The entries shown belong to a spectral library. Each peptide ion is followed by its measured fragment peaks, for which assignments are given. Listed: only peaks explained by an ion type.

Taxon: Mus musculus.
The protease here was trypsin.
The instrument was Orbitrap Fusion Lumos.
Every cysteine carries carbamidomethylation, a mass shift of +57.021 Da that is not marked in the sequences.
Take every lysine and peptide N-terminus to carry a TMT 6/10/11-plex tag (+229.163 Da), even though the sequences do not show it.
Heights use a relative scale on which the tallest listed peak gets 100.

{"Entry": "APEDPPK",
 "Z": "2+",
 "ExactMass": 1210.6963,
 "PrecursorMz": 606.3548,
 "mz_array": [199.108, 227.102, 230.170, 273.212, 301.207, 342.129, 376.276, 473.328, 499.307, 527.302, 552.370, 570.381, 642.329, 685.409, 911.502],
 "intensity_array": [3, 4, 75, 34, 38, 9, 57, 33, 4, 5, 4, 100, 63, 2, 7],
 "ion": ["PE-CO internal", "PE internal", "intact tag", "a1", "b1", "PED internal", "y1", "y2", "a3", "b3", "y3-H2O", "y3", "b4", "y4", "y6"]}
Chance of being right: 0.98

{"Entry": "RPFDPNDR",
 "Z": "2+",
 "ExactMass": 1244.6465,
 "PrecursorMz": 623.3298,
 "mz_array": [158.092, 212.103, 230.170, 273.119, 290.146, 327.130, 360.155, 373.213, 386.271, 387.162, 483.231, 484.215, 501.241, 602.397, 613.365, 614.324, 614.817, 630.392, 728.392, 745.419, 860.389, 1071.540],
 "intensity_array": [2, 6, 13, 2, 3, 4, 4, 16, 19, 5, 4, 10, 100, 3, 3, 3, 12, 4, 27, 54, 11, 12],
 "ion": ["y1-NH3", "PN internal", "intact tag", "y2-NH3", "y2", "DPN internal", "PFD internal", "b4 2+", "b1", "y3-NH3", "y4-H2O", "y4-NH3", "y4", "a3", "b3-NH3", "parent-H2O 2+", "parent-NH3 2+", "b3", "b4-NH3", "b4", "y7", "b7"]}
Chance of being right: 0.99

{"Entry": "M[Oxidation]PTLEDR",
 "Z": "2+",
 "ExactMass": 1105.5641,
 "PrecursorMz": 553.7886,
 "mz_array": [158.092, 175.118, 230.169, 273.119, 290.145, 377.205, 511.307, 521.789, 624.391, 633.320, 730.371, 753.433, 868.459],
 "intensity_array": [5, 30, 33, 5, 18, 4, 6, 100, 8, 3, 17, 8, 12],
 "ion": ["y1-NH3", "y1", "intact tag", "y2-NH3", "y2", "b1", "b3-CH4SO", "parent-CH4SO 2+", "b4-CH4SO", "y5", "y6", "b5-CH4SO", "b6-CH4SO"]}
Chance of being right: 0.98

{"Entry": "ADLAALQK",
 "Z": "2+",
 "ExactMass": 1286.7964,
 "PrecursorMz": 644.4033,
 "mz_array": [230.170, 273.212, 301.207, 376.275, 416.234, 504.334, 529.317, 600.355, 617.418, 671.392, 688.454, 759.492, 784.475, 872.575, 912.535],
 "intensity_array": [100, 10, 9, 36, 56, 16, 24, 38, 20, 48, 20, 17, 22, 16, 9],
 "ion": ["intact tag", "a1", "b1", "y1", "b2", "y2", "b3", "b4", "y3", "b5", "y4", "y5", "b6", "y6", "b7"]}
Chance of being right: 0.99

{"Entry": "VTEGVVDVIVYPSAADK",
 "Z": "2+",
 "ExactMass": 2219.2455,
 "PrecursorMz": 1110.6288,
 "mz_array": [230.170, 301.243, 314.171, 329.238, 376.275, 430.286, 491.302, 531.333, 559.329, 562.340, 616.349, 633.376, 687.423, 715.419, 814.487, 817.461, 929.513, 980.525, 1000.587, 1028.581, 1079.592, 1141.664, 1240.734, 1291.747],
 "intensity_array": [84, 28, 7, 44, 74, 21, 18, 9, 23, 7, 36, 12, 23, 41, 20, 79, 100, 22, 8, 46, 12, 23, 19, 7],
 "ion": ["intact tag", "a1", "VVD internal", "b1", "y1", "b2", "y2", "a3", "b3", "y3", "b4", "y4", "a5", "b5", "b6", "y6", "b7", "y7", "a8", "b8", "y8", "b9", "b10", "y10"]}
Chance of being right: 0.99

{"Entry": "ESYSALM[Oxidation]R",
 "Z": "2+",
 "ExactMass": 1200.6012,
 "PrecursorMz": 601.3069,
 "mz_array": [158.092, 175.119, 230.170, 331.218, 359.213, 418.249, 446.245, 569.308, 581.312, 609.308, 668.345, 678.329, 696.340, 739.382, 749.366, 767.377, 779.403, 852.465, 880.460],
 "intensity_array": [4, 16, 20, 4, 6, 2, 3, 100, 6, 4, 3, 3, 11, 5, 4, 21, 9, 3, 8],
 "ion": ["y1-NH3", "y1", "intact tag", "a1", "b1", "a2", "b2", "parent-CH4SO 2+", "a3", "b3", "a4", "b4-H2O", "b4", "a5", "b5-H2O", "b5", "y7-CH4SO", "a6", "b6"]}
Chance of being right: 0.99